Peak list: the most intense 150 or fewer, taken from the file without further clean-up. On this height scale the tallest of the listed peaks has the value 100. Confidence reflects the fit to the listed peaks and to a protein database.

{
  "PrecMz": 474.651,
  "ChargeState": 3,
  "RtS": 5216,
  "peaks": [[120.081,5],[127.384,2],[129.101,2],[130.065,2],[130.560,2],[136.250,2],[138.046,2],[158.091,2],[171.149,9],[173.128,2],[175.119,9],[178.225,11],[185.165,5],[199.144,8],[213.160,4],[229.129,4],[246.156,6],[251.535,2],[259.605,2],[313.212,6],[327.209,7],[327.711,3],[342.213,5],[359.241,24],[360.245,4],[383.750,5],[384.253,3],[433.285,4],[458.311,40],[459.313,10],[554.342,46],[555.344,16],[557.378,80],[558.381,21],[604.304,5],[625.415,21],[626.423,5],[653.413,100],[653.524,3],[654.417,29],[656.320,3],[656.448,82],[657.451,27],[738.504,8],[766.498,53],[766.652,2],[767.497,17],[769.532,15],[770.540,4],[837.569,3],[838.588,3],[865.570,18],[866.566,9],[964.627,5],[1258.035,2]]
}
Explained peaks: {"158.091": "y1-NH3", "171.149": "int(VV-CO)", "175.119": "y1", "185.165": "int(VL-CO)", "199.144": "int(VV)", "213.160": "int(VL)", "229.129": "y2-NH3", "246.156": "y2", "327.209": "b6++", "327.711": "b6++ isotope", "342.213": "y3-NH3", "359.241": "y3", "360.245": "y3 isotope", "383.750": "b7++", "384.253": "b7++ isotope", "433.285": "b8++", "458.311": "y4", "459.313": "y4 isotope", "554.342": "b5", "555.344": "b5 isotope", "557.378": "y5", "558.381": "y5 isotope", "625.415": "a6", "626.423": "a6 isotope", "653.413": "b6", "654.417": "b6 isotope", "656.448": "y6", "657.451": "y6 isotope", "738.504": "a7", "766.498": "b7", "767.497": "b7 isotope", "769.532": "y7", "770.540": "y7 isotope", "837.569": "a8", "865.570": "b8", "866.566": "b8 isotope", "964.627": "b9"}
Best candidate: RLLGNVLVVVLAR (99%)
Modified residues: none
Intensity explained: 92%
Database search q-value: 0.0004
Protein's organism: Bos taurus
Neutral mass: 1420.931 Da
Specificity: one end was not made by the enzyme

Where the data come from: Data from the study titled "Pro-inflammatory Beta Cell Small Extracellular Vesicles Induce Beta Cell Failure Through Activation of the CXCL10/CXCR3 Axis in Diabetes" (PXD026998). Species: Mus musculus. Sample details: strain: MIN6; material: small extracellular vesicles from beta cells; treatment: pro-inflammatory cytokines. Digestion protease: trypsin. Instrument used: Orbitrap Fusion Lumos. Fragmentation used: HCD.